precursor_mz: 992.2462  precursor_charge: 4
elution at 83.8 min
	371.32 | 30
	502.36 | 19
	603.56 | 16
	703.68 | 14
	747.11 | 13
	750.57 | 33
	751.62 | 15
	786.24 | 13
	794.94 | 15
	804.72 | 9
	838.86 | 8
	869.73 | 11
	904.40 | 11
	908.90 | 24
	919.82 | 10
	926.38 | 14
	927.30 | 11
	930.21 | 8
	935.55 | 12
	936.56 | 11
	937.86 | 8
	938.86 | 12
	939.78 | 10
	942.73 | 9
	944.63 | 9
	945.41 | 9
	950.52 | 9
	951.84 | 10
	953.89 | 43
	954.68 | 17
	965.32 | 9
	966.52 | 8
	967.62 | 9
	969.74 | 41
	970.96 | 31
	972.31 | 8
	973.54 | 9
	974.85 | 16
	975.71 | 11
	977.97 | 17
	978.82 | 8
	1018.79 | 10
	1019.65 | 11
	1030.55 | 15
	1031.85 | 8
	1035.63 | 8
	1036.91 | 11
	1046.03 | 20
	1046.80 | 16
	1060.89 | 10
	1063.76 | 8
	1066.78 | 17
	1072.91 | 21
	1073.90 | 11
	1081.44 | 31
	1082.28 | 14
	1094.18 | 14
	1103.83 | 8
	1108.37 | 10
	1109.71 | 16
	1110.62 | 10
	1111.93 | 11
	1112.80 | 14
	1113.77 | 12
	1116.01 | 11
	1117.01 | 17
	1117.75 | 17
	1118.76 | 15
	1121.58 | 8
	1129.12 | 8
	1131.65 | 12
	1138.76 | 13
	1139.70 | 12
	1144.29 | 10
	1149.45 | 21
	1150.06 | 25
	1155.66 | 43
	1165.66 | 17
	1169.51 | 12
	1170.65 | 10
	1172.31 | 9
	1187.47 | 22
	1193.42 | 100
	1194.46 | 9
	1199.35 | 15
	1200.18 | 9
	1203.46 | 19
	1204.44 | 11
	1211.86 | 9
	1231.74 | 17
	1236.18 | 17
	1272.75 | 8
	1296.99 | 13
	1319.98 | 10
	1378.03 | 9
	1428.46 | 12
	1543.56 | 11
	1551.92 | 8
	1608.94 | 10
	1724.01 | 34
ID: IQLVSSTPHELSISISN[Deamidated]VALADEGEYTC[Carbamidomethyl]SIFTMPVR (weak, 50%); IQ[Deamidated]LVSSTPHELSISISNVALADEGEYTC[Carbamidomethyl]SIFTMPVR (very weak, 25%); IQLVSSTPHELSISISNVALADEGEYTC[Carbamidomethyl]SIFTMPVR at M+1 (very weak, 5%)
Precursor neutral mass: 3964.956 Da
Explained peaks (first sequence): y3 at 371.32 | y4 at 502.36 | y5 or b11 2+ at 603.56 | b13 2+ at 703.68 | b14 2+ at 747.11 | y6 at 750.57 | y6 iso1 at 751.62 | y8 at 950.52 | b18 2+ at 953.89 | y18 2+ at 1030.55 | b20 2+ at 1046.03 | b21 2+ at 1081.44 | b25 2+ at 1296.99 | b30 2+ at 1608.94 | b32-H2O 2+ at 1724.01

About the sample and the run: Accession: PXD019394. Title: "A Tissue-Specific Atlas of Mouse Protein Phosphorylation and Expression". The sample originates from Mus musculus. The sample: run type: fraction series; material: brain; extract: whole proteome, in-gel tryptic digest; fraction: 8. Digestion: trypsin. How were the spectra acquired? On LTQ Orbitrap, using CID. Fragment m/z values are accurate only to about 0.5.